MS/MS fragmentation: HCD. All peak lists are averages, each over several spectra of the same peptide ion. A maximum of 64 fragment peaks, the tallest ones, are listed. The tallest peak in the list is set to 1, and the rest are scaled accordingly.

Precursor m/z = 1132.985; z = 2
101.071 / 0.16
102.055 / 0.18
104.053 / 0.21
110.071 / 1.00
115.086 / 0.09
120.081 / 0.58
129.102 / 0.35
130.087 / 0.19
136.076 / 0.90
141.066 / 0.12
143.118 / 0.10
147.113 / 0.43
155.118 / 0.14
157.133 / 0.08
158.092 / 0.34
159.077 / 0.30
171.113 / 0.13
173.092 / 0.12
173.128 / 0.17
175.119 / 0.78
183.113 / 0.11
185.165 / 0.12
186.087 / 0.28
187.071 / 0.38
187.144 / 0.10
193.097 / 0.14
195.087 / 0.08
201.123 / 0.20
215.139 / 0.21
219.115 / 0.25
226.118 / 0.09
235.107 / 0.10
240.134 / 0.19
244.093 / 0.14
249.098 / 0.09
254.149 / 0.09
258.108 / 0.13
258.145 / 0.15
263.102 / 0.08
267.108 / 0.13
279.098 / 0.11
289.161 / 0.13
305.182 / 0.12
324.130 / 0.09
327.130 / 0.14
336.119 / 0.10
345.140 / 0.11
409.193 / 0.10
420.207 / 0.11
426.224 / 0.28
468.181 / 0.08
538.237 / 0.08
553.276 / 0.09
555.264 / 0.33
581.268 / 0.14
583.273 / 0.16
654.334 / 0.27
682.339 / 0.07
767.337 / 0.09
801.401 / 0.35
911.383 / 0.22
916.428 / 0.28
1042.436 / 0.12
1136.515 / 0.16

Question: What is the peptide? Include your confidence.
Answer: DAASVHGESGM(ox)AGYDFVEHNR
Match probability: 99%

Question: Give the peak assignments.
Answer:
102.055,immonium E
104.053,immonium M
110.071,immonium H
120.081,immonium F
136.076,immonium Y
158.092,y1-NH3
159.077,a2
175.119,y1
187.071,b2
195.087,internal-HG
235.107,internal-DF-CO
240.134,internal-ASV-H2O
249.098,internal-EH-H2O
258.108,b3
258.145,internal-ASV
263.102,internal-DF
267.108,internal-EH
279.098,internal-YD
289.161,y2
324.130,internal-HGE
327.130,b4-H2O
336.119,internal-GYD
345.140,b4
409.193,y3-NH3
426.224,y3
538.237,y4-NH3
553.276,a6
555.264,y4
581.268,b6
654.334,y5
767.337,b8
801.401,y6
911.383,b10
916.428,y7
1136.515,y9

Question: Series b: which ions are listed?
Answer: b2, b3, b4, b6, b8 and b10.

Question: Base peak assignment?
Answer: The ion immonium H accounts for m/z 110.071: the immonium ion of histidine.